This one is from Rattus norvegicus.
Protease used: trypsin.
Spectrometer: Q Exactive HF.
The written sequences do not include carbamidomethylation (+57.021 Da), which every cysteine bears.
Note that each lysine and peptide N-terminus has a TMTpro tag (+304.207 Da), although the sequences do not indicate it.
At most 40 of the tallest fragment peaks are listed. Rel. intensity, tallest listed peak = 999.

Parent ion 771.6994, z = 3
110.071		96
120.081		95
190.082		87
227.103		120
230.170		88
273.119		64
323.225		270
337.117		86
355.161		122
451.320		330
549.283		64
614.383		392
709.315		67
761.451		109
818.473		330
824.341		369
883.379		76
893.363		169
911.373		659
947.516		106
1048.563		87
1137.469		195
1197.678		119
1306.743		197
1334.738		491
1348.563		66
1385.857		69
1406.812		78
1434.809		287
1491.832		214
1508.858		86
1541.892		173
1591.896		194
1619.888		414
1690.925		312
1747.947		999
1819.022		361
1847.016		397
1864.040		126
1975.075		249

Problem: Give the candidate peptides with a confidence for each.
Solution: DECDSPEQTEGFYK, near certain

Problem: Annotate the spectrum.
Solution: 120.081 = imm F; 355.161 = internal PEQ; 451.320 = y1; 549.283 = b2; 614.383 = y2; 709.315 = b3; 761.451 = y3; 818.473 = y4; 824.341 = b4; 883.379 = a5; 893.363 = b5-H2O; 911.373 = b5; 947.516 = y5; 1048.563 = y6; 1137.469 = b7; 1348.563 = b9-H2O

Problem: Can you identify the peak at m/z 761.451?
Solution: m/z 761.451 represents y3, namely the last 3 residues (FYK), charge 1+.

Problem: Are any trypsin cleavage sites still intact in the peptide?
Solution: The peptide contains none.

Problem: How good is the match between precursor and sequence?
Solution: A theoretical m/z of 771.6994 puts the error at 0.0 ppm.